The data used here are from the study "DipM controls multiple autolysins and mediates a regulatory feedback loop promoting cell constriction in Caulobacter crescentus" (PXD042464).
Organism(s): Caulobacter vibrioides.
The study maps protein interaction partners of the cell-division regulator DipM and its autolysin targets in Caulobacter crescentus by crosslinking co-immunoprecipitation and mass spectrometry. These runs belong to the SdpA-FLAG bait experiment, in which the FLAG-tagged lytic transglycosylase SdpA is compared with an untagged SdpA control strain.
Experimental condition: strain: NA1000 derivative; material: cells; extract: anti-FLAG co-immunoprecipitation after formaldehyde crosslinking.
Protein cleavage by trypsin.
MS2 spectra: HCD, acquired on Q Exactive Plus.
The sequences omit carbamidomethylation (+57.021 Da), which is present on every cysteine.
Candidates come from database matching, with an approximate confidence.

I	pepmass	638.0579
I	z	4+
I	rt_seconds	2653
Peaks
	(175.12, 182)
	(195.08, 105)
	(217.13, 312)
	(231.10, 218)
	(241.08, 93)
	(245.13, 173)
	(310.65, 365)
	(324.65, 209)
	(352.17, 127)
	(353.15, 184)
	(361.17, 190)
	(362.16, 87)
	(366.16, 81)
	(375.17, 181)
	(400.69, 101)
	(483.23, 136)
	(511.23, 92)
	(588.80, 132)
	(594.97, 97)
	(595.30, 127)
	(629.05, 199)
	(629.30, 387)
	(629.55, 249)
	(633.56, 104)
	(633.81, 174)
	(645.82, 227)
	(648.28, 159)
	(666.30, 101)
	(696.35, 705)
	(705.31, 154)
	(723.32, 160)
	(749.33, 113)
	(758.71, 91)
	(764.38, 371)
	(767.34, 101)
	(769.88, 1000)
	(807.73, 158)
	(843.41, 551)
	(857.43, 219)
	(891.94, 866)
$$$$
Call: EEGGRHTPFFTNYRPQFYFR
ID confidence: 99%
Alternatives: none in contention
Theoretical neutral mass: 2548.2036 Da
Share of listed intensity explained: 72%
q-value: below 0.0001
Protein: Elongation factor Tu (tufA, Q99QM0)
Location: 317-336
Order not shown by the fragments: G3-H6, Y13-R14, P15-F19
Interpreted peaks:
y(1): 175.12
internal PF-28: 217.13
a(2): 231.10
b(2)-18: 241.08
internal PF: 245.13
b(6)-18^2: 324.65
b(7)-18^2: 375.17
internal HTPF: 483.23
b(5)-18: 511.23
y(8)^2: 588.80
y(13)^3: 594.97
y(13)^3 iso1: 595.30
precursor-18^4: 633.56
precursor-17^4: 633.81
y(9)^2: 645.82
b(6)-18: 648.28
b(6): 666.30
y(10)^2: 696.35
b(7)-18: 749.33
y(18)^3: 764.38
b(7): 767.34
y(11)^2: 769.88
y(12)^2: 843.41
y(6): 857.43
y(13)^2: 891.94